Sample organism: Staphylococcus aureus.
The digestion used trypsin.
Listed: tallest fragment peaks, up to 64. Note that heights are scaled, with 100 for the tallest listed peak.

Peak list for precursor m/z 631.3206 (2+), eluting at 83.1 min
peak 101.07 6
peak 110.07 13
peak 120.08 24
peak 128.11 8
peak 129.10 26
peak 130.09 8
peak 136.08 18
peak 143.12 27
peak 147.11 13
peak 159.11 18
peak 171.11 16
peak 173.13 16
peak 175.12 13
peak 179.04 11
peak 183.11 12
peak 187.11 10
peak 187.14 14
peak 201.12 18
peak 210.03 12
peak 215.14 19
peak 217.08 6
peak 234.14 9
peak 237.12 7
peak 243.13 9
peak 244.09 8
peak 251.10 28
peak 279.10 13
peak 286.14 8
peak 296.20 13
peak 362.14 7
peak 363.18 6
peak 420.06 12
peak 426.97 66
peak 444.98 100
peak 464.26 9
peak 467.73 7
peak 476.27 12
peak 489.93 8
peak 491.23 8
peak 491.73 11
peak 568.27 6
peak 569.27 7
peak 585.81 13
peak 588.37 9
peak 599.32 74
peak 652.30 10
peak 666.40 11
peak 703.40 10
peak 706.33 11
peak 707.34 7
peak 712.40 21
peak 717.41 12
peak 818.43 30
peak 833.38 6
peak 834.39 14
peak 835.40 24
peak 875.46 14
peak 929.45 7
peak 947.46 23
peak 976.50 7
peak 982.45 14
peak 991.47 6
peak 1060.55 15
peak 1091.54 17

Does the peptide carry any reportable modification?
No modification to report.

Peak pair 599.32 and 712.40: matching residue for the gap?
A residue mass of 113.08, that of leucine or isoleucine (L/I), matches the observed gap of 113.08.

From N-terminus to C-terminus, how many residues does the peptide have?
Residues: 11.

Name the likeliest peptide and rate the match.
AVDTYIPTPER 90%

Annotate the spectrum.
[(599.32, "y5"), (143.12, "a2"), (712.40, "y6"), (136.08, "Y immonium"), (1091.54, "y9"), (171.11, "b2"), (875.46, "y7"), (175.12, "y1"), (286.14, "b3")]

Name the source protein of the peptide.
Elongation factor Tu (tuf, P64028), residues 195 to 205.

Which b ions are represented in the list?
b2 and b3.